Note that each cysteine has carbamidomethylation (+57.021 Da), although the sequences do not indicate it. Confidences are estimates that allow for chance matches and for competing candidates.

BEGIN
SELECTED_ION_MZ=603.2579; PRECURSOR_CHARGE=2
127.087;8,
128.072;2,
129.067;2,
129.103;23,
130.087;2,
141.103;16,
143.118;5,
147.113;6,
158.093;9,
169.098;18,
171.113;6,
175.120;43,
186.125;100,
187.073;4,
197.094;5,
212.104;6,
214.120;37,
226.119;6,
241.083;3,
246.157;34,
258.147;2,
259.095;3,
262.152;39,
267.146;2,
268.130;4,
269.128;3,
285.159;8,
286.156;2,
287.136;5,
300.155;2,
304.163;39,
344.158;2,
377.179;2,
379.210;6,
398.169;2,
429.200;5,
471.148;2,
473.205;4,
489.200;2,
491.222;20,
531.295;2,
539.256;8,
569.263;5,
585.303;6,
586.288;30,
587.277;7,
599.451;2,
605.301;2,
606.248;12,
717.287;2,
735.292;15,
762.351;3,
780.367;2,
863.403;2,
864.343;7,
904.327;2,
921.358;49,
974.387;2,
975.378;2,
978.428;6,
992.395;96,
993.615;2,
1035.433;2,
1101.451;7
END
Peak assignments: y1 (175.120); y2 (262.152); y3 (377.179); y4 (491.222); y5 (606.248); y6 (735.292); y7 (864.343); y8 (921.358); y9 (992.395); b2 (214.120); b3 (285.159); y1-NH3 (158.093); y6-H2O (717.287); y8-NH3 (904.327); y9-H2O (974.387); y9-NH3 (975.378); b2-NH3 (197.094); b3-H2O (267.146); b3-NH3 (268.130); a2 (186.125); int AG (129.067); int VA-CO (143.118); int VA (171.113); int GE (187.073); int EE-H2O (241.083); int EE (259.095)
Best hit: NVAGEEDNDSR
Confidence: 0.99
Other candidates: -
Mods: none; Calculated mass: 1204.4956 Da; Mass error: +4.7 ppm; Explained intensity: 63%; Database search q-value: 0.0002; Neutral mass: 1204.501 Da

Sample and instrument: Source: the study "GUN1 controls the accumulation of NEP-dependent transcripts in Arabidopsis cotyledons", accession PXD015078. The sample originates from Arabidopsis thaliana. The sample: strain: Col-0; genotype: wild type; material: seedlings (cotyledons); treatment: none (no lincomycin); time: 6 days after sowing; extract: soluble protein fraction. The protein sample was treated with trypsin for digestion. Measured on Q Exactive.